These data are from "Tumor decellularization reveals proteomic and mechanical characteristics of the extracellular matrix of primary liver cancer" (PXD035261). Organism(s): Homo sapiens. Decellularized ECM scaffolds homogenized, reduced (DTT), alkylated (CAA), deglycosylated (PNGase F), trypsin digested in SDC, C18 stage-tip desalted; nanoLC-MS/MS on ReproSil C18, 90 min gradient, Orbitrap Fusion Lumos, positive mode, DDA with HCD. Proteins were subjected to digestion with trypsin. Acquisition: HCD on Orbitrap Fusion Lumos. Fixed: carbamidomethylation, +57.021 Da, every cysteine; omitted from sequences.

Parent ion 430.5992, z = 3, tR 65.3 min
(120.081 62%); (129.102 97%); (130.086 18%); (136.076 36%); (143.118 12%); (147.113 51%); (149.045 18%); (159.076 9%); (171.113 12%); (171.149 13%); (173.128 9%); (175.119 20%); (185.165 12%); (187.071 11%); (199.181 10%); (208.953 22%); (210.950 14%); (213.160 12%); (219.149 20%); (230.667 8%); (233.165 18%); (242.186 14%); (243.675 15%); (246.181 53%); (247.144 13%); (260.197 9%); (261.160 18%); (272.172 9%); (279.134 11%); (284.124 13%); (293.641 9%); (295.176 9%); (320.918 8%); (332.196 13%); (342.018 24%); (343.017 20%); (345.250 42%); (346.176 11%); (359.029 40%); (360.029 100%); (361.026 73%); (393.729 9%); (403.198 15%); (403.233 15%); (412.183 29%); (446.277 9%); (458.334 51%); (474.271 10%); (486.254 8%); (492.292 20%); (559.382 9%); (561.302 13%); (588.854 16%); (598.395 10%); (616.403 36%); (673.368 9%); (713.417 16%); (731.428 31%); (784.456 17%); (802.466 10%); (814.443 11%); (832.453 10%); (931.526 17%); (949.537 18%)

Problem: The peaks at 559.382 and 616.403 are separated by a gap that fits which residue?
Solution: Gap 57.021: glycine (G), residue mass 57.021.

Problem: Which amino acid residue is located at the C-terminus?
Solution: The residue is lysine (K).

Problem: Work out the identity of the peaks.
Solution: y1 +K at 147.113 | y2 +V at 246.181 | y3 +V at 345.250 | y3++ at 173.128 | y4 +L at 458.334 | y5 +T at 559.382 | y6 +G at 616.403 | y7 +N[+0.9840] at 731.428 | y8 +A at 802.466 | y9 +F at 949.537 | y11++ +KV at 588.854 | b2 +IK at 242.186 | b8 at 832.453 | y1-H2O at 129.102 | y1-NH3 at 130.086 | y6-H2O at 598.395 | y7-H2O at 713.417 | y8-H2O at 784.456 | y9-H2O at 931.526 | b8-H2O at 814.443 | internal KVFA at 446.277 | immonium F at 120.081

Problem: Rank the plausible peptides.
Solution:
1. IKVFAN[+0.9840]GTLVVK (0.99)

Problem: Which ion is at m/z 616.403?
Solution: At m/z 616.403 the ion is y6, which denotes the last 6 residues (GTLVVK), charge 1+.

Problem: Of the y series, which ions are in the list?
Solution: y1, y2, y3, y4, y5, y6, y7, y8, y9 and y11.

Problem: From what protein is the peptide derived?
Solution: Matrix-remodeling-associated protein 5 (MXRA5, Q9NR99), residues 2198 to 2209.